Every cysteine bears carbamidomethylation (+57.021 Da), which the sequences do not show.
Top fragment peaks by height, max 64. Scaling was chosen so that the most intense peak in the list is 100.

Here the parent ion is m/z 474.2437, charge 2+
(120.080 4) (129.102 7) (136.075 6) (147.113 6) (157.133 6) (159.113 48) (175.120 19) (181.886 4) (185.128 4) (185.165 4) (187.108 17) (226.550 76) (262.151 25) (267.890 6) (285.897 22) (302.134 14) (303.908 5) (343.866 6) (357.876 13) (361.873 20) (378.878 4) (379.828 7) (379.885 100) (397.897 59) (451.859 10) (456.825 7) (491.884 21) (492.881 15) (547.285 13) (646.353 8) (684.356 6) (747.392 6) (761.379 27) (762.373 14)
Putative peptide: SVDVVADSR
Estimated probability: 0.99
Mods: none
Elemental formula: C38H66N12O16
Intensity explained: 28%
Bond coverage: 5 of 8
Measured neutral mass: 946.473 Da
Peak identities:
159.113 → a2
175.120 → y1
187.108 → b2
262.151 → y2
302.134 → b3
547.285 → y5
646.353 → y6
761.379 → y7

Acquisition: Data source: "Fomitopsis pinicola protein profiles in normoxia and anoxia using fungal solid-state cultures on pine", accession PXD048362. The biological material was derived from Fomitopsis pinicola. Proteins were proteolysed with trypsin. The experiment used Orbitrap Exploris 480 as its mass spectrometer.